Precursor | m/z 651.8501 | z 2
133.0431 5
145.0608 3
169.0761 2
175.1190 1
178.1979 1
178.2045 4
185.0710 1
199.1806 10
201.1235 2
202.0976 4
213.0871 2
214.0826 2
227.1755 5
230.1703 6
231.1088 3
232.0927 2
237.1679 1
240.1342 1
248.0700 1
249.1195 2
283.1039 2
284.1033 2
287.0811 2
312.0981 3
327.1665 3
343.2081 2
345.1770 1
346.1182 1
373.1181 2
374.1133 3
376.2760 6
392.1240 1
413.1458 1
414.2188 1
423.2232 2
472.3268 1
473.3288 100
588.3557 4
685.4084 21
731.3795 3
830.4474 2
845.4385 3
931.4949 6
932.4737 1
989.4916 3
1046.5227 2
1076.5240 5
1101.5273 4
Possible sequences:
1. ILSGSC(+57.02)PDPK(+229.16), probability 99%
Modifications: carbamidomethylation on C6 and a TMT 6/10/11-plex tag on K10
Theoretical neutral mass: 1301.6852 Da
Precursor mass error: +0.3 ppm
Intensity explained: 77%
Source protein: Deubiquitinating protein VCPIP1 (Vcpip1, Q8CDG3)
Organism: Mus musculus
Annotated peaks:
133.0431 imm(C(cam))
145.0608 internal SG
199.1806 a2+
201.1235 internal LS
213.0871 internal PD
214.0826 internal SGS-H2O
227.1755 b2+
230.1703 whole tag
232.0927 internal SGS
248.0700 internal SC(+57.02)
345.1770 internal LSGS
373.1181 internal C(+57.02)PD
376.2760 y1+
392.1240 internal SGSC(+57.02)
414.2188 y5-H2O++
423.2232 y5++
473.3288 y2+
588.3557 y3+
685.4084 y4+
845.4385 y5+
932.4737 y6+
989.4916 y7+
1076.5240 y8+

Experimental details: The sample material stems from Mus musculus. Experimental condition: run type: fraction series; material: liver; genotype: Hlcs floxed; time: 24 h fasted; tmt mix: eGFP-injected control and iCre-injected Hlcs liver knockout; fraction: 18. Digestion enzyme: trypsin. Instrument: Orbitrap Fusion Lumos; fragmentation: HCD.